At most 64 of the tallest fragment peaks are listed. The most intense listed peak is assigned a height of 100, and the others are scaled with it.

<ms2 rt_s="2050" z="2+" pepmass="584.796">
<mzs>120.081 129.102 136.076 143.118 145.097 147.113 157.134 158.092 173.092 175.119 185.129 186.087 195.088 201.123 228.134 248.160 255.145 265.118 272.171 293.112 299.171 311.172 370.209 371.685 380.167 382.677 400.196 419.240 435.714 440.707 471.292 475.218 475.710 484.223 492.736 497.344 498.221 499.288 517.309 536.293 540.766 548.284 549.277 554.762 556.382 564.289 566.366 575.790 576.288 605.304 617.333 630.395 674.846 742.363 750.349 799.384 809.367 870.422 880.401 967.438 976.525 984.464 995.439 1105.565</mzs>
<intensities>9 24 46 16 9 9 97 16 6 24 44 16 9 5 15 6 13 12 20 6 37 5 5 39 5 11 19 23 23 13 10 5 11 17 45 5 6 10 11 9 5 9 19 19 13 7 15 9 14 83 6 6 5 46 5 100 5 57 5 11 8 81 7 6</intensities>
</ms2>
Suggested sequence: ALNAGHGEFPR (very high, 99%)
Elemental formula: C51H77N17O15; Calculated monoisotopic mass: 1167.5785 Da; Matched intensity: 75%; Bonds covered: 10 of 10; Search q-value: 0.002; Observed mass: 1167.577 Da; Specificity: one end was not made by the enzyme; Order not fixed by the main ion series: none
Ion assignments: F immonium (120.081) | a2 (157.134) | y1-NH3 (158.092) | y1 (175.119) | b2 (185.129) | int NA (186.087) | int GH (195.088) | int LN (228.134) | y2-NH3 (255.145) | y2 (272.171) | b3 (299.171) | b4 (370.209) | y6++ (371.685) | int NAGH (380.167) | y7++ (400.196) | y3 (419.240) | y8++ (435.714) | y9-NH3++ (484.223) | y9++ (492.736) | a6 (536.293) | y10-NH3++ (540.766) | y4 (548.284) | y10++ (549.277) | b6 (564.289) | precursor-H2O++ (575.790) | precursor-NH3++ (576.288) | y5 (605.304) | y6 (742.363) | b8 (750.349) | y7 (799.384) | y8 (870.422) | b9-NH3 (880.401) | y9-NH3 (967.438) | y9 (984.464)

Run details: Enzyme: trypsin. Spectra were acquired by HCD fragmentation; the instrument was Orbitrap Exploris 480.